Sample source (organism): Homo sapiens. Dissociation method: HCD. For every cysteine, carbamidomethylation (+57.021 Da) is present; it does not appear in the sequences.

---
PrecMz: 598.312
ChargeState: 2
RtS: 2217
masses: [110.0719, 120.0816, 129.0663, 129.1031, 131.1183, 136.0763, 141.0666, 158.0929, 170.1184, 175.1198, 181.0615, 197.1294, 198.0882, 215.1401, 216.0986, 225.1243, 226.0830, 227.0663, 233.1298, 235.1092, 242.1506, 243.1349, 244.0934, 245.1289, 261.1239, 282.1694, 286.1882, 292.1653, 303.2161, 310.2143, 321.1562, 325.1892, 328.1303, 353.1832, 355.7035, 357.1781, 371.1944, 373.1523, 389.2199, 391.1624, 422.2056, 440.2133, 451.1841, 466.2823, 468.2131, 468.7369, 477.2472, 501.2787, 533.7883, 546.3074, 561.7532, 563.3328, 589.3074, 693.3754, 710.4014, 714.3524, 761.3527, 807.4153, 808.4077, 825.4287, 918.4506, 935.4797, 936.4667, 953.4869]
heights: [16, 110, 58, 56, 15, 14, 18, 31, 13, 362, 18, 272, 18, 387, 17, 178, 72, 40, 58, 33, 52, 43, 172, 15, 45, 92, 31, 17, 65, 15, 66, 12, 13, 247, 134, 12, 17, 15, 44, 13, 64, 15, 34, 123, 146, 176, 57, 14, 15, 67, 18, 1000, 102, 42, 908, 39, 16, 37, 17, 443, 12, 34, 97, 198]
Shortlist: {"ELQDFPYKR": "99%"}
Bond coverage: 8 of 8; Source protein: Protein-arginine deiminase type-3 (PADI3, Q9ULW8); Organism: Homo sapiens; Measured neutral mass: 1194.609 Da; Order taken from the database: none
Fragment annotation:
- 175.1198: y1
- 303.2161: y2
- 466.2823: y3
- 563.3328: y4
- 282.1694: y4^2+
- 710.4014: y5
- 355.7035: y5^2+
- 825.4287: y6
- 953.4869: y7
- 477.2472: y7^2+
- 533.7883: y8^2+
- 243.1349: b2
- 371.1944: b3
- 158.0929: y1-17
- 286.1882: y2-17
- 546.3074: y4-17
- 693.3754: y5-17
- 807.4153: y6-18
- 808.4077: y6-17
- 935.4797: y7-18
- 936.4667: y7-17
- 468.7369: y7-17^2+
- 225.1243: b2-18
- 353.1832: b3-18
- 468.2131: b4-18
- 215.1401: a2
- 589.3074: prec-18^2+
- 216.0986: int(QD-28)
- 233.1298: int(PY-28)
- 242.1506: int(LQ)
- 244.0934: int(QD)
- 245.1289: int(FP)
- 261.1239: int(PY)
- 292.1653: int(YK)
- 357.1781: int(LQD)
- 389.2199: int(PYK)
- 391.1624: int(QDF)
- 120.0816: imm. F
- 136.0763: imm. Y